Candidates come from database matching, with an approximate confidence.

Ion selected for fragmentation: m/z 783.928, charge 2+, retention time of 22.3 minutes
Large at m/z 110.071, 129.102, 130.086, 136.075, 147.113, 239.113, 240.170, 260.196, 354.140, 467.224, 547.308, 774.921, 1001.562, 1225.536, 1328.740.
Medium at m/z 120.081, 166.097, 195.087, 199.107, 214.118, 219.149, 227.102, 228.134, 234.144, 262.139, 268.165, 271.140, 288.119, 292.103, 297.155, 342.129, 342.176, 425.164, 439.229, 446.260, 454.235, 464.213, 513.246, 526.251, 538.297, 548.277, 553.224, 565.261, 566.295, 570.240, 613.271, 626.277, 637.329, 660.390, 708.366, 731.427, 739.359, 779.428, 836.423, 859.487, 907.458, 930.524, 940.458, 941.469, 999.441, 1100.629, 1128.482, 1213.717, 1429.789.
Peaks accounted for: 110.071 is H immonium | 129.102 is y1-H2O | 130.086 is y1-NH3 | 147.113 is y1 | 239.113 is b2 | 260.196 is y2 | 271.140 is internal AAQ | 288.119 is internal TGE | 342.176 is internal AAQA | 354.140 is b3 | 439.229 is a4 | 446.260 is y4 | 454.235 is b9^2+ | 467.224 is b4 | 538.297 is a5 | 547.308 is y5 | 548.277 is b5-H2O | 566.295 is b5 | 637.329 is b6 | 660.390 is y6 | 708.366 is b7 | 731.427 is y7 | 774.921 is precursor-H2O^2+ | 836.423 is b8 | 859.487 is y8 | 907.458 is b9 | 930.524 is y9 | 1001.562 is y10 | 1100.629 is y11 | 1213.717 is y12 | 1328.740 is y13 | 1429.789 is y14
Best hit: HTDLVAAQALTGELK (prob. 99%)
Chemical formula: C68H115N19O23; Explained intensity: 65%; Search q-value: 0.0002

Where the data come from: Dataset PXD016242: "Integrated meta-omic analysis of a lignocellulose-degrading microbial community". A cellulose-degrading, methane-producing microbial consortium (SEM1b) enriched from a biogas reactor was grown on spruce cellulose and sampled over its life cycle at eight time points in triplicate flasks. Metaproteomics, with metatranscriptomics and metabolomics, was used to estimate absolute protein and RNA levels and protein-to-RNA ratios per population over time. Proteins were cut into peptides with trypsin. MS instrument: Q Exactive | fragmentation: HCD.